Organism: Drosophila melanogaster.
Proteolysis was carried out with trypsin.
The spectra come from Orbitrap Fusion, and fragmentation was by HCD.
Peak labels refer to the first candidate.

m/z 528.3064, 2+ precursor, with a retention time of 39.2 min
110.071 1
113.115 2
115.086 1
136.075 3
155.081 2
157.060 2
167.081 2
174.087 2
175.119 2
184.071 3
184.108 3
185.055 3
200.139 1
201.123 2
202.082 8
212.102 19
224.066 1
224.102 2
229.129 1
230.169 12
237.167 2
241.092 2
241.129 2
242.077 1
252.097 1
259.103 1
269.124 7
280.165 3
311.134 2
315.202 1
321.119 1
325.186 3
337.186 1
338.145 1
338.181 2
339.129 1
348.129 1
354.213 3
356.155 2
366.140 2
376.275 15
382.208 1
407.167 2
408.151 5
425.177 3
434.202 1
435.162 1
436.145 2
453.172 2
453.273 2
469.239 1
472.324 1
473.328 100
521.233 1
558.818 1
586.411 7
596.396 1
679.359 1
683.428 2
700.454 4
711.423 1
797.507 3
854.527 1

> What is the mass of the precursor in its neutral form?
Using (m/z − 1.00728) × 2, the mass is 1054.598 Da.

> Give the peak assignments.
473.33: y2
212.10: int(PN)
376.28: y1
230.17: intact tag
202.08: b2
586.41: y3
269.12: int(GPN)
700.45: y4
325.19: int(PNL)
797.51: y5
184.11: int(PN-CO)
185.06: b2-NH3
184.07: b2-H2O
155.08: int(GP)
174.09: a2
683.43: y4-NH3
453.17: b5-NH3
356.16: b4
241.09: b3-H2O
382.21: int(GPNL)
259.10: b3
338.15: b4-H2O
242.08: b3-NH3
339.13: b4-NH3
854.53: y6

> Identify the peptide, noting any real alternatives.
NSGPNLPK[+229.1629]
How sure: 99%
Other possibilities: none close

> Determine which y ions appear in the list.
y1, y2, y3, y4, y5 and y6.

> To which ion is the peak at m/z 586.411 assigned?
mz=586.411; ion=y3; description=the last 3 residues (LPK), charge 1+

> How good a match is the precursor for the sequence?
We calculate m/z 528.3060, so the error is +0.8 ppm.

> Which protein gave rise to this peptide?
Myosin-VIIa (ck, Q9V3Z6), residues 1472 to 1479.